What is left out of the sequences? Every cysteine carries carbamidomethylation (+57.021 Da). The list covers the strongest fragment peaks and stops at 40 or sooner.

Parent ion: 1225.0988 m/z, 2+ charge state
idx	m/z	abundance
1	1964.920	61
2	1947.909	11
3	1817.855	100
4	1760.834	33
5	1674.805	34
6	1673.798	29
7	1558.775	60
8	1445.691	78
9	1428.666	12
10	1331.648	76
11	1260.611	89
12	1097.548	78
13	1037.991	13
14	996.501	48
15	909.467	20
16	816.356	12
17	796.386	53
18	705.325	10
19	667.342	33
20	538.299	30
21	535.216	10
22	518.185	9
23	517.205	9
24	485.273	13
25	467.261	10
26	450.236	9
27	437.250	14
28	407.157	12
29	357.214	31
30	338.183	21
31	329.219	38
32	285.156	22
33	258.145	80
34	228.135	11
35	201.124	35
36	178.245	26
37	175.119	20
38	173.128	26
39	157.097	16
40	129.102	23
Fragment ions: y1 +R (175.119); y2 +Y (338.183); y3 +V (437.250); y4 +T (538.299); y5 +E (667.342); y6 +E (796.386); y7 +I (909.467); y8 +S (996.501); y9 +T (1097.548); y10 +Y (1260.611); y11 +A (1331.648); y12 +N (1445.691); y13 +L (1558.775); y14 +D (1673.798); y15 +S (1760.834); y16 +G (1817.855); y17 +F (1964.920); b2 +SL (201.124); b3 +G (258.145); b4 +V (357.214); b5 +Q (485.273); y12-NH3 (1428.666); y17-NH3 (1947.909); y18-H2O^2 (1037.991); b5-H2O (467.261); a2 (173.128); a4 (329.219); int(GV-CO) (129.102); int(GV) (157.097); int(VQ) (228.135); int(GVQ) (285.156); int(FGSD) (407.157); y14 isotope (1674.805)
Possible peptides: {"SLGVQFGSDLNAYTSIEETVYR": 0.99}
Modifications: none; Error: +0.9 ppm; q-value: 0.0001; Neutral mass: 2448.183 Da

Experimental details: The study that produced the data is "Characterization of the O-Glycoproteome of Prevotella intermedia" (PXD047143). Sample source (organism): Prevotella intermedia ATCC 25611 = DSM 20706. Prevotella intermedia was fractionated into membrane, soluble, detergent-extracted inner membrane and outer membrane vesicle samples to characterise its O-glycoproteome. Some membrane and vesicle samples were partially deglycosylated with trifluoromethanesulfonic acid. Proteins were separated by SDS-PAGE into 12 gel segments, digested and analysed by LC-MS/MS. Recorded for this sample: strain: ATCC 25611. enzyme=trypsin. Tandem mass spectra were obtained on Orbitrap Fusion Lumos.